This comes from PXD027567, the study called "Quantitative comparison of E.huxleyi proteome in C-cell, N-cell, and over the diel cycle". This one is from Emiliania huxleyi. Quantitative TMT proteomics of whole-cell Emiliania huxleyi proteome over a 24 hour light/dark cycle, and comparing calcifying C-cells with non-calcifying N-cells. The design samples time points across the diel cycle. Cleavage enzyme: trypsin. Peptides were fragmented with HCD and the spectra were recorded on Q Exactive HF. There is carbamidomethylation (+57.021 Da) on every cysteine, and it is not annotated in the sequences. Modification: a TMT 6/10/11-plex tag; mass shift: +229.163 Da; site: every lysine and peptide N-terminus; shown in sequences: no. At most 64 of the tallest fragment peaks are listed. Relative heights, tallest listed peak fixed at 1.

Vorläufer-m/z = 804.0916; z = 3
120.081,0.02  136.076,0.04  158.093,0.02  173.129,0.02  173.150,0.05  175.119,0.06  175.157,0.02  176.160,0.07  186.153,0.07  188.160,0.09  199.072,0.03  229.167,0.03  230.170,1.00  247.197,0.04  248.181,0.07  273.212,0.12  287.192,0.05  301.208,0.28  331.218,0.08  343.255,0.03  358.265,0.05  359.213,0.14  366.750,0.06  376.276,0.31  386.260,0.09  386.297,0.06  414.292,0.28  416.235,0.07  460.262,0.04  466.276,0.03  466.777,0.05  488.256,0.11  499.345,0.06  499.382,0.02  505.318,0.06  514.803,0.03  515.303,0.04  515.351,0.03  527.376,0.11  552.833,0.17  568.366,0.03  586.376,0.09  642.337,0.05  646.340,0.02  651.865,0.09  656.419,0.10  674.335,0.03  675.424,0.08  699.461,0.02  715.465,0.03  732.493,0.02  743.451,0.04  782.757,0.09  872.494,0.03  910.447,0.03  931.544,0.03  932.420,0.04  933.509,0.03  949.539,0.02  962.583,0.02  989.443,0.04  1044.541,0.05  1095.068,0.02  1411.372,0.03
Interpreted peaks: {"230.170": "tag ion", "273.212": "a1", "301.208": "b1", "358.265": "y1-H2O", "366.750": "y4(2+)", "376.276": "y1", "386.297": "a2", "414.292": "b2", "499.382": "a3", "515.351": "y2-NH3", "527.376": "b3", "552.833": "y8(2+)", "656.419": "b4", "715.465": "y4-NH3", "732.493": "y4", "743.451": "b5", "782.757": "parent-CH4SO(3+)", "872.494": "b6", "962.583": "y6", "1044.541": "b8"}
Rank 1: ALIESEGDM[Oxidation]DAATESLRK
Reliability: secure
Close rivals: -
Mods: oxidation on M9 | Calculated monoisotopic mass: 2409.2463 Da | Matched intensity: 57% | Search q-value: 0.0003 | Source protein: Elongation factor Ts, mitochondrial (EMIHUDRAFT_439791, R1FWF4) | Protein positions: 61-78 | Organism: Emiliania huxleyi | Measured neutral mass: 2409.253 Da